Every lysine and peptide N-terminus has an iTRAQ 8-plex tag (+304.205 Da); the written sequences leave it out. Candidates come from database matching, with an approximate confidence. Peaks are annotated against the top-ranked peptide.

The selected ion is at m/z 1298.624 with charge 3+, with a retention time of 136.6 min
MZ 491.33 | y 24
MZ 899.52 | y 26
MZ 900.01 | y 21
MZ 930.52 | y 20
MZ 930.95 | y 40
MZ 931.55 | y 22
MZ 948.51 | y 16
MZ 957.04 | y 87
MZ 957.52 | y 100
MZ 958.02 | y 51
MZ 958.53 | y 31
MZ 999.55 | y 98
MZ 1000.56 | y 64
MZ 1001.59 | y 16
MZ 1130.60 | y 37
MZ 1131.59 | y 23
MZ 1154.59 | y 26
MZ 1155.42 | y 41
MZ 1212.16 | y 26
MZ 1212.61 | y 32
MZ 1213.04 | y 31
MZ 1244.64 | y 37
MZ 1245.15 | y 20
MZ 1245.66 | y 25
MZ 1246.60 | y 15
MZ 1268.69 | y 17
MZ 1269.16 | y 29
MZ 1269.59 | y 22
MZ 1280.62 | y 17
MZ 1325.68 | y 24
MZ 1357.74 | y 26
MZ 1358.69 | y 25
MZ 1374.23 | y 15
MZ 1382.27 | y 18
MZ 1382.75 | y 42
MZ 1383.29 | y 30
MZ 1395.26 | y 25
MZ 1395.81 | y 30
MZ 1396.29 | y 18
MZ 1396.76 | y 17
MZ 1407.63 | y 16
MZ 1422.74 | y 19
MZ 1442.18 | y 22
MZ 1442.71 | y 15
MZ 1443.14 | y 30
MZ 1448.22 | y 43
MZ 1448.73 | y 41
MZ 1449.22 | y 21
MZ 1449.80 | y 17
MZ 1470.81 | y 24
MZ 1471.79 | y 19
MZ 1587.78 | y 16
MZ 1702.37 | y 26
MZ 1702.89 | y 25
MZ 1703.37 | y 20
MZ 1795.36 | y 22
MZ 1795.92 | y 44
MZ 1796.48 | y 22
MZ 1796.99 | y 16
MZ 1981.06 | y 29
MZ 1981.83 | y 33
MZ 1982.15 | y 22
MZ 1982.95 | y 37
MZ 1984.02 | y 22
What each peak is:
y8: 999.55
y9: 1130.60
y10: 1244.64
y11: 1357.74
y12: 1470.81
y16: 1981.06
y23++: 1587.78
y25++: 1702.37
b2: 491.33
b10++: 900.01
b11++: 957.52
b15++: 1212.61
b16++: 1269.16
b17++: 1325.68
b18++: 1382.75
b19++: 1448.22
b7-H2O: 1395.81
y8 isotope: 1000.56
y9 isotope: 1131.59
y11 isotope: 1358.69
y12 isotope: 1471.79
Candidate: ADNN[Deamidated]FNKEQQN[Deamidated]AFYEILNMPNLNEEQR [very low]; or ADN[Deamidated]NFNKEQQN[Deamidated]AFYEILNMPNLNEEQR [very low]; or ADNNFNKEQ[Deamidated]QN[Deamidated]AFYEILNMPNLNEEQR [very low]; or ADNNFNKEQQ[Deamidated]N[Deamidated]AFYEILNMPNLNEEQR [very low]
The site of the modification is ambiguous.
Observed mass: 3892.850 Da

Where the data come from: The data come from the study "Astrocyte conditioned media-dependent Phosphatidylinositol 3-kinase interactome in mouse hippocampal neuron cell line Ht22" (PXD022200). The sample was obtained from Mus musculus. Experimental condition: strain: Ht22; material: cells; extract: PI3K p85 immunoprecipitate; mixed channels: astrocyte conditioned media x3, cell-free media x3, blocking-peptide negative control. The proteins were cleaved with trypsin. Note that the data were acquired on Orbitrap Fusion with CID fragmentation. Fragments were measured at unit resolution, so match them within 0.5 m/z.